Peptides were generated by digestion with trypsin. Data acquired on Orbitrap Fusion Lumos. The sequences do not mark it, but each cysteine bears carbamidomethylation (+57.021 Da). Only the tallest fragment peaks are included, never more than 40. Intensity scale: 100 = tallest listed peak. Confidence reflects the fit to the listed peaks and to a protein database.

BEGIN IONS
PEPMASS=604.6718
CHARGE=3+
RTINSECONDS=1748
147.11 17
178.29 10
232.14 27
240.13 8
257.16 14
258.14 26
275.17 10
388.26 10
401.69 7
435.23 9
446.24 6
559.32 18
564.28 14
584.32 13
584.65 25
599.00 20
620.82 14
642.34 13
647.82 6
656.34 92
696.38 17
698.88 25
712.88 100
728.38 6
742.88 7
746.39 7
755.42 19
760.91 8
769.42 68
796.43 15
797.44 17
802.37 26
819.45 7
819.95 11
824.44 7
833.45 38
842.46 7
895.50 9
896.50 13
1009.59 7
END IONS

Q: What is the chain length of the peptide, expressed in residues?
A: The peptide has 15 residues.

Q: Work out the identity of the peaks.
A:
* 147.11 = y1 +K
* 275.17 = y2 +Q
* 388.26 = y3 +L
* 435.23 = b7++
* 564.28 = b9++ +EE
* 620.82 = b10++ +L
* 656.34 = b11++ +A
* 712.88 = b12++ +I
* 769.42 = b13++ +L
* 833.45 = b14++ +Q
* 257.16 = y2-H2O
* 258.14 = y2-NH3
* 698.88 = y12-H2O++
* 755.42 = y13-H2O++
* 819.45 = y14-H2O++
* 647.82 = b11-NH3++
* 760.91 = b13-NH3++
* 824.44 = b14-H2O++
* 599.00 = p-NH3+++
* 819.95 = y14-H2O++ isotope

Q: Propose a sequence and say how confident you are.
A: RQLAERDEELAILQK (prob. 99%)